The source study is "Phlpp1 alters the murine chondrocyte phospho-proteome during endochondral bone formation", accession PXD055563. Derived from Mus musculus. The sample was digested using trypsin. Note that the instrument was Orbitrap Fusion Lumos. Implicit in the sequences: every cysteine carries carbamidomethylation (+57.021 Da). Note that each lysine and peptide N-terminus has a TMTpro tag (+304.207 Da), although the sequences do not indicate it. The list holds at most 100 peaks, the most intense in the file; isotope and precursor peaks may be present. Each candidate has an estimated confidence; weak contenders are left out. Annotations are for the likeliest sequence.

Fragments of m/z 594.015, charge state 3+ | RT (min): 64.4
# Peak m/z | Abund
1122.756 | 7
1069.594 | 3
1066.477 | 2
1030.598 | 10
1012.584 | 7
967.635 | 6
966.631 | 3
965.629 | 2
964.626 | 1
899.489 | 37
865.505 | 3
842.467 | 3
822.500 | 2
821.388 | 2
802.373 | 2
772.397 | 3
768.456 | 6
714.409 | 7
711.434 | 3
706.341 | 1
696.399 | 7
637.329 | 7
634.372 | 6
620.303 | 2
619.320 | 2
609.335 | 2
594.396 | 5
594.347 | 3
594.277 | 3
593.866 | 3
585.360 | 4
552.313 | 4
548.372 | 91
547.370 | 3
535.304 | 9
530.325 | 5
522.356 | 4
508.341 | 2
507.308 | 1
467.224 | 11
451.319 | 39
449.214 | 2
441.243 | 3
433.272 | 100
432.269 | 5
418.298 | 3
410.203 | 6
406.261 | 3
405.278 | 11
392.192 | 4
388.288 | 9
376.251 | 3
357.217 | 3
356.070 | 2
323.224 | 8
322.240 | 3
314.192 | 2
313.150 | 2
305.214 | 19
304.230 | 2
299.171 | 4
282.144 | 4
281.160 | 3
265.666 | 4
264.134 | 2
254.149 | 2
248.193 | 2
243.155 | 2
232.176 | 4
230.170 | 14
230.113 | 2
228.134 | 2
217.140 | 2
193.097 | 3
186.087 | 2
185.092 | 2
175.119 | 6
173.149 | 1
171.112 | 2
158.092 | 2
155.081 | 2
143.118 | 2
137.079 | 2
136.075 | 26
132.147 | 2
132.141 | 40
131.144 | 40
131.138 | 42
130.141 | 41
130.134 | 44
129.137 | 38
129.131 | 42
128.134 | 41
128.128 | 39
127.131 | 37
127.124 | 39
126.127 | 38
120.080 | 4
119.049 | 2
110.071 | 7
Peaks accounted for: y(1) at 451.319, y(2) at 548.372, y(3) at 711.434, y(4) at 768.456, b(1) at 433.272, b(2) at 530.325, b(4) at 714.409, b(5) at 842.467, b(6) at 899.489, b(8) at 1069.594, b(4)-18 at 696.399, a(1) at 405.278, int GL-28 at 143.118, int QG-28 at 158.092, int GL at 171.112, int PS at 185.092, int QG at 186.087, int GLG at 228.134, int PPS-18 at 264.134, int PPS at 282.144, int QGL at 299.171, int PSQ at 313.150, int PPSQ at 410.203, int PPSQG at 467.224, Y immonium at 136.075, intact tag at 305.214, tag reporter at 126.127, tag reporter at 127.124, tag reporter at 127.131, tag reporter at 128.128, tag reporter at 128.134, tag reporter at 129.131, tag reporter at 129.137, tag reporter at 130.134, tag reporter at 130.141, tag reporter at 131.138, tag reporter at 131.144, tag reporter at 132.141, tag reporter at 132.147, Y immonium+i at 137.079
Potential peptides:
1. QPPSQGLGYPK (confidence 0.99)
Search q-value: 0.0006 | Order not shown by the fragments: P3-S4